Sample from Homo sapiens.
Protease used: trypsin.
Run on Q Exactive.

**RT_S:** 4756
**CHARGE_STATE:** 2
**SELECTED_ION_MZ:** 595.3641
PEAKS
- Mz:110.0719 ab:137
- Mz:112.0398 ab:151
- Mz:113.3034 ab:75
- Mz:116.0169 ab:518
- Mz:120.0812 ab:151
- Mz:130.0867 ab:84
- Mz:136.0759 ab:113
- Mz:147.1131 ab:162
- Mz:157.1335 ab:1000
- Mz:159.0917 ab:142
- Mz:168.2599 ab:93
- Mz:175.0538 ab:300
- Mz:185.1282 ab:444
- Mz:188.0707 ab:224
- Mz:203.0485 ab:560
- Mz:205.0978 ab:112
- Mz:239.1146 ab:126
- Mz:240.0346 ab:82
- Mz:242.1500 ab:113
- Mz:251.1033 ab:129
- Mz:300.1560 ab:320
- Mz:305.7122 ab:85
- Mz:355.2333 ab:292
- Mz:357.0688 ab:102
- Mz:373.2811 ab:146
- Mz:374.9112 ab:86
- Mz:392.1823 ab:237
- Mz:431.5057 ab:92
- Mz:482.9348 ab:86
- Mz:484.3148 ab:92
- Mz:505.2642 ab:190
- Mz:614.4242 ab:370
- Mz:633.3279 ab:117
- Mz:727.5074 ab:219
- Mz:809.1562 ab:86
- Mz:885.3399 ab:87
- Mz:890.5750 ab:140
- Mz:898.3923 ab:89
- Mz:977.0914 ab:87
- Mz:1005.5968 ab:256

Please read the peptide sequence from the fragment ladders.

The uncharged mass of the precursor at m/z 595.3641 (2+) is 1188.714 Da.

y series, C-terminal residue first, counted from water plus a proton (19.018):
y1 147.1131: +128.0953 = K
y3 373.2811: +226.1680 = a mass that would fit L/I + L/I
y5 614.4242: +241.1431 = tentatively L/I + Q, order unknown
y6 727.5074: +113.0832 = L/I
y7 890.5750: +163.0676 = Y
y8 1005.5968: +115.0218 = D
Gap from the last y ion to MH+: 184.12 = tentatively A + L/I, order unknown

For the b series, read from the N-terminus and start from a proton (1.007):
b2 185.1282: +184.1209 = tentatively A + L/I, order unknown
b3 300.1560: +115.0278 = D

Reading, N- to C-terminus: (184.1209 Da)DYL(241.1431 Da)(226.1680 Da)K (unresolved stretches are given as masses). I and L are not distinguished.

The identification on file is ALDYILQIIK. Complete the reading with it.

AL accounts for the 184.1209 gap (calc. 184.121).
LQ accounts for the 241.1431 gap (calc. 241.143).
II accounts for the 226.1680 gap (calc. 226.168).
The whole peptide comes to 1188.712 Da, against 1188.714 measured.

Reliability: firm
Peaks accounted for: 130.0867 = y1-NH3, 136.0759 = Y immonium, 147.1131 = y1, 157.1335 = a2, 185.1282 = b2, 242.1500 = internal LQ, 300.1560 = b3, 355.2333 = internal ILQ, 373.2811 = y3, 392.1823 = internal LDY, 484.3148 = y4-NH3, 505.2642 = internal LDYI, 614.4242 = y5, 727.5074 = y6, 890.5750 = y7, 1005.5968 = y8